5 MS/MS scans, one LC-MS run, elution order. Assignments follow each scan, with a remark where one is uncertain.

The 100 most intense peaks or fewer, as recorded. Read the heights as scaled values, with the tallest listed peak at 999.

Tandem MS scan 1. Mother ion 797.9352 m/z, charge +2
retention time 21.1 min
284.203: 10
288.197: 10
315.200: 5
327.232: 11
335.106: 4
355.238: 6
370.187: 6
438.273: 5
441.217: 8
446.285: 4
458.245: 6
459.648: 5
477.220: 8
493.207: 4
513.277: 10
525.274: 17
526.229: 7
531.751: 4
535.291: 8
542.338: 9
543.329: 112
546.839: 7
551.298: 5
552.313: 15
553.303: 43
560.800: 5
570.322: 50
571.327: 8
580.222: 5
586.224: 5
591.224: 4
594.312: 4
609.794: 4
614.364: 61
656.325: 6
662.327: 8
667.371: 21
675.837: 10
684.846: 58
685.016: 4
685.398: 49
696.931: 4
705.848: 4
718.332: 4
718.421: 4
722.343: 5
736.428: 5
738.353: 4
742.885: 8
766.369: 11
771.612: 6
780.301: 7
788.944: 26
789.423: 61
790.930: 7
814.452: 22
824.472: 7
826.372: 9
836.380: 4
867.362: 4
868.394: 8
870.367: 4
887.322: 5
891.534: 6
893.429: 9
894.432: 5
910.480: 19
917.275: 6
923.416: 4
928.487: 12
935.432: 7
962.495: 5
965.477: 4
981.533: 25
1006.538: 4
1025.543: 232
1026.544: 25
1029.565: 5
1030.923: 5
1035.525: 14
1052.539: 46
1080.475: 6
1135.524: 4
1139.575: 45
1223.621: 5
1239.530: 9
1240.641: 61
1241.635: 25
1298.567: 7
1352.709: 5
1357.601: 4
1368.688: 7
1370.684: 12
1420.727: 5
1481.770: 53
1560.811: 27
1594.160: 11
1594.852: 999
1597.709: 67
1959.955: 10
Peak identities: 543.33 is y5, 614.36 is y6, 685.40 is y7, 814.45 is y8, 928.49 is y9, 1025.54 is y10, 513.28 is y10²⁺, 1139.58 is y11, 1240.64 is y12, 656.33 is y13²⁺, 1368.69 is y14, 684.85 is y14²⁺, 1481.77 is y15, 284.20 is b3, 355.24 is b4, 570.32 is b6, 667.37 is b7, 910.48 is b9, 1052.54 is b11, 1420.73 is b15, 1223.62 is y12-NH3, 675.84 is y14-H2O²⁺, 438.27 is b5-H2O, 552.31 is b6-H2O, 553.30 is b6-NH3, 893.43 is b9-NH3, 1035.53 is b11-NH3, 789.42 is precursor-NH3²⁺, 1594.85 is precursor, 571.33 is b6 13C, 894.43 is b9-NH3 13C, 1026.54 is y10 13C, 1241.64 is y12 13C
Peptide: ILGATNPNQ[Deamidated]AAPGTLR
Estimated confidence: strong, 90%
Close rivals: ILGATNPN[Deamidated]QAAPGTLR [very weak, 5%]
Formula: C68H115N21O23; Calculated mass: 1593.8475 Da; Measured neutral mass: 1593.856 Da

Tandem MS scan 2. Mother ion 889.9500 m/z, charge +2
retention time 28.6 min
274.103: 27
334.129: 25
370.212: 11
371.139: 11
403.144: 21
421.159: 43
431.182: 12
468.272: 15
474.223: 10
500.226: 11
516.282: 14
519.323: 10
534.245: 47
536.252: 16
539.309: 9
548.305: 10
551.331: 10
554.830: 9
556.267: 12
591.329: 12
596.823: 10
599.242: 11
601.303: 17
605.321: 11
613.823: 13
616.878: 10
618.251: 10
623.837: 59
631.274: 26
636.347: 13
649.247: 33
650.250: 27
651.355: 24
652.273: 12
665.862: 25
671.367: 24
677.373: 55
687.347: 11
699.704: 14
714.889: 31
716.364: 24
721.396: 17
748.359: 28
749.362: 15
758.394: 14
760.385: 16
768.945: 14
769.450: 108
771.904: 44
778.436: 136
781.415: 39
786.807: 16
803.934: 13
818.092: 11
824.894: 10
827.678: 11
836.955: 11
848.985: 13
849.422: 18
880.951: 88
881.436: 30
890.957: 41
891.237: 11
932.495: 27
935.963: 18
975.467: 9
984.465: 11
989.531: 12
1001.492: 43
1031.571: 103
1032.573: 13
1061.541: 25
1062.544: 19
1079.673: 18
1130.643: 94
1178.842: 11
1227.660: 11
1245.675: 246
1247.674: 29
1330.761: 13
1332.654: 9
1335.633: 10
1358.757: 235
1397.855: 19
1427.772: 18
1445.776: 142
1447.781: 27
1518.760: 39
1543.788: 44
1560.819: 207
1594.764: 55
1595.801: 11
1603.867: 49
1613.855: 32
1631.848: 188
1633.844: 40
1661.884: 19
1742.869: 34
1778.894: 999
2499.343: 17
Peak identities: 334.13 is y3, 421.16 is y4, 534.25 is y5, 1001.49 is y10, 1594.76 is y16, 370.21 is b4, 677.37 is b7, 778.44 is b8, 932.50 is b10, 1031.57 is b11, 516.28 is b11²⁺, 1130.64 is b12, 1245.68 is b13, 1358.76 is b14, 1445.78 is b15, 1560.82 is b16, 1631.85 is b17, 403.14 is y4-H2O, 631.27 is y6-H2O, 760.39 is y15-H2O²⁺, 824.89 is y17-NH3²⁺, 1227.66 is b13-H2O, 671.37 is b14-NH3²⁺, 1427.77 is b15-H2O, 714.89 is b15-NH3²⁺, 1543.79 is b16-NH3, 771.90 is b16-H2O²⁺, 1613.86 is b17-H2O, 1330.76 is a14, 1603.87 is a17, 880.95 is precursor-H2O²⁺, 881.44 is precursor-NH3²⁺, 274.10 is SDA internal, 431.18 is DISD internal, 1032.57 is b11 13C
Peptide: LAGQGIHTPGVVDISDAE
Estimated confidence: very strong, 99%
Formula: C76H123N21O28; Calculated mass: 1777.8846 Da; Measured neutral mass: 1777.885 Da; Termini: one end was not made by the enzyme

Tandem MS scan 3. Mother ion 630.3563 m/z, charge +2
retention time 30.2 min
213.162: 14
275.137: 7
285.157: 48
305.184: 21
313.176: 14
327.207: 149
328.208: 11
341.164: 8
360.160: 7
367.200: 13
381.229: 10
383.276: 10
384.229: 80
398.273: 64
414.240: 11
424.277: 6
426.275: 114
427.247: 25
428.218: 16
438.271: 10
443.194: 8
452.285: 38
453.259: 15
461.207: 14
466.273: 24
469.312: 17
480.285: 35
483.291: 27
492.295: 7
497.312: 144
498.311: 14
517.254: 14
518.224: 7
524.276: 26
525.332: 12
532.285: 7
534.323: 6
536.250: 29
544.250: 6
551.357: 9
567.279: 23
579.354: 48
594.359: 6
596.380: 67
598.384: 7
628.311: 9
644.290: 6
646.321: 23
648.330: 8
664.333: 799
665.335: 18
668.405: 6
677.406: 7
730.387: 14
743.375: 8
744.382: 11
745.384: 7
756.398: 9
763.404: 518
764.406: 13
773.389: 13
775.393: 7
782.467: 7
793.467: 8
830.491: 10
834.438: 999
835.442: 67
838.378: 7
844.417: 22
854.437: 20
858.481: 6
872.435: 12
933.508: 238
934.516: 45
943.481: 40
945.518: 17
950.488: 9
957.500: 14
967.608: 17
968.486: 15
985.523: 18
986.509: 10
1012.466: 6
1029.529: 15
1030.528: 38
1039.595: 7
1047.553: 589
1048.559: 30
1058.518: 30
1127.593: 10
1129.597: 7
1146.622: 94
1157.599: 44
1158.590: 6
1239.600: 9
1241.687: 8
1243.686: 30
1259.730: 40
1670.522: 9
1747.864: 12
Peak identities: none
Peptide: no reliable match
Measured neutral mass: 1258.698 Da

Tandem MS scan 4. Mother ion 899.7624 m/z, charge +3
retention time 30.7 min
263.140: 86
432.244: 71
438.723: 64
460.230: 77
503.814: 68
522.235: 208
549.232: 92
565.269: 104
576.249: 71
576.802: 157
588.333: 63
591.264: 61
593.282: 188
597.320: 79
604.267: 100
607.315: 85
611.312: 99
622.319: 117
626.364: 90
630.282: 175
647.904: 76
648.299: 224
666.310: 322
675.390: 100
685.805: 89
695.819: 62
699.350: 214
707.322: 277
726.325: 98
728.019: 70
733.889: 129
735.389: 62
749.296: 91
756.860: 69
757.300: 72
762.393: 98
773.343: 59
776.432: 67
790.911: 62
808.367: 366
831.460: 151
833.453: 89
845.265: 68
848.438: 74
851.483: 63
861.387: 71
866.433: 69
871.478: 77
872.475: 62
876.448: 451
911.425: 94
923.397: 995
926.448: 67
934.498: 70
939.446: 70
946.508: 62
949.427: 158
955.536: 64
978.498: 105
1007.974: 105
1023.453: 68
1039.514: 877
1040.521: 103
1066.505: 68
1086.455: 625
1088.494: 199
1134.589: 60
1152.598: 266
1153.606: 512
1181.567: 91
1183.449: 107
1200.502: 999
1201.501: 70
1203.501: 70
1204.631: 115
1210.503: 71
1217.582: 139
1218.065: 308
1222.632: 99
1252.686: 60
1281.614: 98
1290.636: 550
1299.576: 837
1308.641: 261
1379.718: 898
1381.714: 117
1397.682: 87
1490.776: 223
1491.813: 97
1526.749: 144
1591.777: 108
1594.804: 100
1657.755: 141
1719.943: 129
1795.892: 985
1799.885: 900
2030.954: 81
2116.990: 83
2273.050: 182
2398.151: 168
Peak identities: none
Peptide: unassigned
Measured neutral mass: 2696.265 Da

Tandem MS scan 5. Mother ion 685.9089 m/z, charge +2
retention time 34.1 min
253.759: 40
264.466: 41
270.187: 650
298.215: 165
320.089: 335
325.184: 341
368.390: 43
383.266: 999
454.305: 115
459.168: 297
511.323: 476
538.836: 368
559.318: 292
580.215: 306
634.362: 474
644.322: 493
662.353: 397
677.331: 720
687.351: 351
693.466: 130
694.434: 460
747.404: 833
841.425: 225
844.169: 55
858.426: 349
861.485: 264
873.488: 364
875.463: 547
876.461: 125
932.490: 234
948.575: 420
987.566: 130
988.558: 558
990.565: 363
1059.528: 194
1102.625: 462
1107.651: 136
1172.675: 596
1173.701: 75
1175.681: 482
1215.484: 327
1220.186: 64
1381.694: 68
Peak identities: 747.40 is y6, 875.46 is y7, 1172.68 is y10, 383.27 is b4, 298.22 is AII internal, 876.46 is y7 13C
Peptide: VVAIIQN[Deamidated]PLQFK
Estimated confidence: weak, 45%
Close rivals: VVAIIQNPLQ[Deamidated]FK [weak, 40%]
Measured neutral mass: 1369.803 Da

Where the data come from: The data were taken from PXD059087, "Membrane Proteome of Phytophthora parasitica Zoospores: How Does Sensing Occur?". Source organism: Phytophthora nicotianae. Sample details: material: zoospore flagella membrane fraction; time: zoospore stage; medium: V8 liquid medium, then 2% water agar for 7 days, zoospores released in water; extract: membrane-enriched (Mem-PER), SDS-PAGE gel band in-gel tryptic digest. The peptides come from proteins digested with trypsin. Recorded on timsTOF Pro.